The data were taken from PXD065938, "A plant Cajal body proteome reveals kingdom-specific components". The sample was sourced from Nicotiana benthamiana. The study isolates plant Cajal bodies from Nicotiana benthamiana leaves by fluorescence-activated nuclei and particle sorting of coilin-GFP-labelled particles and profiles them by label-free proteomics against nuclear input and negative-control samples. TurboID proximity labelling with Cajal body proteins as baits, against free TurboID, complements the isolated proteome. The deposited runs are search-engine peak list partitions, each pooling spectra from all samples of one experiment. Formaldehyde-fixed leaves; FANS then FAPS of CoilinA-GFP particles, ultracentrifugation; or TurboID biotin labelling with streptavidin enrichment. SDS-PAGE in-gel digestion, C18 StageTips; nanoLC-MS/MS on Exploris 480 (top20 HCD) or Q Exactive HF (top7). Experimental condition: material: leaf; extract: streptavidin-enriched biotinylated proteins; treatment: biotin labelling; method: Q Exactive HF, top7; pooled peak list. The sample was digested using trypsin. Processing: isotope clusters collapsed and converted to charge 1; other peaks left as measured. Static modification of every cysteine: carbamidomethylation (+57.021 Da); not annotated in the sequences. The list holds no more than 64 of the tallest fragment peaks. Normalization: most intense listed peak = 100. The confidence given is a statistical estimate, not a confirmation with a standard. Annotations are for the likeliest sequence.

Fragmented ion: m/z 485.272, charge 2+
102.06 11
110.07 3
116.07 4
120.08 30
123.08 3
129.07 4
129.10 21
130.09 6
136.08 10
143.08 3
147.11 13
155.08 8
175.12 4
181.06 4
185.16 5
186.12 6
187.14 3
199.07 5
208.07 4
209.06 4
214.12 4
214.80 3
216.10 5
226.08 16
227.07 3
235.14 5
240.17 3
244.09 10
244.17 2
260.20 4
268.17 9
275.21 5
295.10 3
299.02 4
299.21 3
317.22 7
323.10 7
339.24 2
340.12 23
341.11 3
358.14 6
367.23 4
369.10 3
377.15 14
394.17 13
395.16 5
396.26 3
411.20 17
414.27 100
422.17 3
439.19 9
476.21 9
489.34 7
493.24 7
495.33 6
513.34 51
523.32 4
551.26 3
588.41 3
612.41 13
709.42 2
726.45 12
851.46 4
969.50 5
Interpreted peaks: 147.11: y1; 260.20: y2; 317.22: y3; 414.27: y4; 513.34: y5; 612.41: y6; 726.45: y7; 244.09: b2; 358.14: b3; 129.10: y1-H2O; 130.09: y1-NH3; 299.21: y3-H2O; 396.26: y4-H2O; 709.42: y7-NH3; 226.08: b2-H2O; 227.07: b2-NH3; 340.12: b3-H2O; 341.11: b3-NH3; 439.19: b4-H2O; 102.06: a1; 216.10: a2; 155.08: internal PG; 186.12: internal NV-CO; 214.12: internal NV; 268.17: internal PGI; 367.23: internal VPGI
Top candidate: ENNVVPGIK (confidence 0.99)
Backbone bonds with an ion: 7 of 8
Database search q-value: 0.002
Neutral mass: 968.529 Da